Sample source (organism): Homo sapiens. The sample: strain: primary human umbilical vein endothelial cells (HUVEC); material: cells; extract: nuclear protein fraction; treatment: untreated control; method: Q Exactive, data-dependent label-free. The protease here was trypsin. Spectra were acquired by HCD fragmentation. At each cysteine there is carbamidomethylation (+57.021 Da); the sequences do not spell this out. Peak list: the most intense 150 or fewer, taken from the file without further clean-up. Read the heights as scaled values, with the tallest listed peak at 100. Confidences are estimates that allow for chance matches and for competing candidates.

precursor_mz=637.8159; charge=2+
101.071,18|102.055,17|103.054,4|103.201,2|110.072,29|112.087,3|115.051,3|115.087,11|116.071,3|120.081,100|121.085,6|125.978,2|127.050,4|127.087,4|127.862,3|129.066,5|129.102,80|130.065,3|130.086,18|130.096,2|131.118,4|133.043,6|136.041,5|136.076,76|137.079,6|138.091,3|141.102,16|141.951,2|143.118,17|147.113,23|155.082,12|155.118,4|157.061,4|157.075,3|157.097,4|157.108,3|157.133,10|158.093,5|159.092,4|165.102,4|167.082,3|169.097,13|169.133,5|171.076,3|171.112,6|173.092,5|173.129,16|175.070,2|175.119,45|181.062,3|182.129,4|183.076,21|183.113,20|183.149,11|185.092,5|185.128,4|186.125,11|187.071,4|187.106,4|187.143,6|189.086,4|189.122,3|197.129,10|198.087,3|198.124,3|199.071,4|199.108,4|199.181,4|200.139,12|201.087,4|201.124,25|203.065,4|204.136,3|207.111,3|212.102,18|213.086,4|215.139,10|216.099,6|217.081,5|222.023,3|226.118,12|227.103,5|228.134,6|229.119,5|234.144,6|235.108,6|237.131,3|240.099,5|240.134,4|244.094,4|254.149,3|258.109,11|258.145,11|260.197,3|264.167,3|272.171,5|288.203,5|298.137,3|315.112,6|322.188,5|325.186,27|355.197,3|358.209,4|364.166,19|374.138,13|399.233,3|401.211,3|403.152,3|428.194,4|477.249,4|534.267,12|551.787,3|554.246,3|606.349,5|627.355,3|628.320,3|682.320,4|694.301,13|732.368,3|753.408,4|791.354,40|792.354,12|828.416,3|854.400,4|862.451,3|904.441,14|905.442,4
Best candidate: EAGILPCGLCGK
Reliability: 99%
Formula: C53H91N15O17S2
Error: +1.1 ppm
From protein: POZ-, AT hook-, and zinc finger-containing protein 1 (PATZ1, Q9HBE1)
Location: 288-299
Observed mass: 1273.617 Da
Order taken from the database: E1-A2
Explained peaks: a1 (102.055) | y1-H2O (129.102) | y1-NH3 (130.086) | immonium C(cam) (133.043) | y1 (147.113) | a2 (173.092) | b2-H2O (183.076) | y2-H2O (186.125) | y2-NH3 (187.106) | b2 (201.087) | y2 (204.136) | b3-H2O (240.099) | b3 (258.109) | y3 (364.166) | y4 (477.249) | y5 (534.267) | y6 (694.301) | y7 (791.354) | y7 isotope (792.354) | y8 (904.441) | y8 isotope (905.442)